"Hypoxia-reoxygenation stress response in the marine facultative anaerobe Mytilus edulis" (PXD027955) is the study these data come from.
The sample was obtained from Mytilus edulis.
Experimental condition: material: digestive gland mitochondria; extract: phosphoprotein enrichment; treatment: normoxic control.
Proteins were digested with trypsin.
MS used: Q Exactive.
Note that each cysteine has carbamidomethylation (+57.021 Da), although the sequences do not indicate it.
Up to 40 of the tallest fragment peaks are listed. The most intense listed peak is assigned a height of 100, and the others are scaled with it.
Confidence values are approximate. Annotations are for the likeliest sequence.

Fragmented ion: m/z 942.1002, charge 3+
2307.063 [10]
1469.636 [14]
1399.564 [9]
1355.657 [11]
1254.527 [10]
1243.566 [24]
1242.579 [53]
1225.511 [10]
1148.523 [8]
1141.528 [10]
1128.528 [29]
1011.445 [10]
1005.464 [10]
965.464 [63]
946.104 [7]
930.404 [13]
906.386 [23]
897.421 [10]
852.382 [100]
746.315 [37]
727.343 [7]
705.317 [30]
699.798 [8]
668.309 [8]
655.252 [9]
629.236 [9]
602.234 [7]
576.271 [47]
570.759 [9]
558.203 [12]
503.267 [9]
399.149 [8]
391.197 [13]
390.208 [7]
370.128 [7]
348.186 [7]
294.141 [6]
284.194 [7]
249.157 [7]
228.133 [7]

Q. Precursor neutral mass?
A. By the relation M = (m/z − 1.00728) × 3, M is 2823.279 Da.

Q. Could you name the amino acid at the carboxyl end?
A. R, that is, arginine.

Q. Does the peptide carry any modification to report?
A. The answer is no.

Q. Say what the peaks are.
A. 228.133 -> int LN, 390.208 -> y3+, 391.197 -> int LNY, 570.759 -> b10++, 576.271 -> y5+, 668.309 -> b6+, 699.798 -> b12++, 705.317 -> y6+, 852.382 -> y7+, 897.421 -> b8+, 930.404 -> b16++, 965.464 -> y8+, 1128.528 -> y9+, 1242.579 -> y10+, 1355.657 -> y11+, 1469.636 -> b13+

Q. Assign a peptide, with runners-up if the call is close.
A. GLSCHLTQNEEEALNYLFEGETNR [99%]

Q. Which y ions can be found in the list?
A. y3, y5, y6, y7, y8, y9, y10 and y11.

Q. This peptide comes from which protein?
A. Kinesin-like protein (MEDL_54299, A0A8S3UI25), residues 199 to 222 (not unique: other genes encoding it, 1).

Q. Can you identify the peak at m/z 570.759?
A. The ion observed at m/z 570.759 is b10++. It represents the first 10 residues (GLSCHLTQNE), charge 2+.

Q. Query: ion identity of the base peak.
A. The ion y7+ accounts for m/z 852.382: the last 7 residues (FEGETNR), charge 1+.